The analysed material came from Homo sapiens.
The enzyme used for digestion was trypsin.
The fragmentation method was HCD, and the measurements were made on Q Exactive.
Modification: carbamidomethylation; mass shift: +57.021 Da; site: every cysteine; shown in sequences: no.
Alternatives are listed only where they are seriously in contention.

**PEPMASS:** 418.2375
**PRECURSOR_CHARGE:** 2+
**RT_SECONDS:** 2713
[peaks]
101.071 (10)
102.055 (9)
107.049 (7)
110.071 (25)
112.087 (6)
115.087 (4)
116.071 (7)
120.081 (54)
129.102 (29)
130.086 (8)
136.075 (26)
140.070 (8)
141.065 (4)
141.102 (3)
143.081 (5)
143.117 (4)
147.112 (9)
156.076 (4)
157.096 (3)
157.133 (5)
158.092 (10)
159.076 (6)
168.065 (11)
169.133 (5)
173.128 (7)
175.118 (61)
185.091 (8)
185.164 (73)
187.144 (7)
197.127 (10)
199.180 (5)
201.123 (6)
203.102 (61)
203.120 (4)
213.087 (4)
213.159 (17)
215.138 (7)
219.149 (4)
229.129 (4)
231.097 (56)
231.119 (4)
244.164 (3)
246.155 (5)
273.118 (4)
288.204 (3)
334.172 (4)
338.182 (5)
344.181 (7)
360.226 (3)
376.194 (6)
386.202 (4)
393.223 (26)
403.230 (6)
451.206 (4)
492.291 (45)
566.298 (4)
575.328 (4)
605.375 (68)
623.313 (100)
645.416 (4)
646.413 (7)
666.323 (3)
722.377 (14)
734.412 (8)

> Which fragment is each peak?
175.118: y1; 246.155: y2; 393.223: y3; 492.291: y4; 605.375: y5; 734.412: y6; 231.097: b2; 344.181: b3; 158.092: y1-NH3; 229.129: y2-NH3; 376.194: y3-NH3; 213.087: b2-H2O; 203.102: a2; 185.164: int. IV-CO; 213.159: int. IV; 360.226: int. IVF; 102.055: E immonium; 112.087: R-NH3 immonium; 120.081: F immonium

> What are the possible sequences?
TEIVFAR
Reliability: 99%

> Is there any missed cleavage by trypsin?
None.

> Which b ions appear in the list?
b2 and b3.

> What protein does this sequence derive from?
Sodium/potassium-transporting ATPase subunit alpha-1 (ATP1A1, P05023), residues 686 to 692 (shared; other genes: 2).

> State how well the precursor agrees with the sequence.
The theoretical value, m/z 418.2373, yields a relative error of +0.6 ppm.